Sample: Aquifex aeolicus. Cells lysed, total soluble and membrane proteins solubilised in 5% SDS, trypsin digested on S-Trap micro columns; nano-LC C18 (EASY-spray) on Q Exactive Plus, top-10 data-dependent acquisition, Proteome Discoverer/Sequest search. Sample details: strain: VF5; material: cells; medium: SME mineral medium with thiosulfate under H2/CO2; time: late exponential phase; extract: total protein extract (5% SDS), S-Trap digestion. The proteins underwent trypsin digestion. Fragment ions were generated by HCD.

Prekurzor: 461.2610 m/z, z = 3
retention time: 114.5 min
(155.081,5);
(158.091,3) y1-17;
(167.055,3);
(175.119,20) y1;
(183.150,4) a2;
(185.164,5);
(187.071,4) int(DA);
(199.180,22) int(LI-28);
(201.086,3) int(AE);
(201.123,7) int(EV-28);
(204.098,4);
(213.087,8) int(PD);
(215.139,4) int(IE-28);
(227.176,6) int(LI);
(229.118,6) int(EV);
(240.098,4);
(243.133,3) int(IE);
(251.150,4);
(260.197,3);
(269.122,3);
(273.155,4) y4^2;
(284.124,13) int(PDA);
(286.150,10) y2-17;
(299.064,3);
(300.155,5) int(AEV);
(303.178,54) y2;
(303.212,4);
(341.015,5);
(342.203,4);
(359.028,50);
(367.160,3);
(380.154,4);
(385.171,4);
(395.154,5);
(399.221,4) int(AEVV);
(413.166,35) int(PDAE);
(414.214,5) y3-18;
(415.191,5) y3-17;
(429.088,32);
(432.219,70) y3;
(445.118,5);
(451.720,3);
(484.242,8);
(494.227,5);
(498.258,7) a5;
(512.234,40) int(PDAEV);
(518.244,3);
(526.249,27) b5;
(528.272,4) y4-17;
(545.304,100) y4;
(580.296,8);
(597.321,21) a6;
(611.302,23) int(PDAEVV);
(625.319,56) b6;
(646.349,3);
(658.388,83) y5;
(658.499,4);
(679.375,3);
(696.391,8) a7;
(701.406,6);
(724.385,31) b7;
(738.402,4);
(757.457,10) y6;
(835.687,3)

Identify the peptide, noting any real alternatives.
IPDAEVVLIEQR
Reliability: 0.98

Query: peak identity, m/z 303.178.
That peak, m/z 303.178, is y2: the last 2 residues (QR), charge 1+.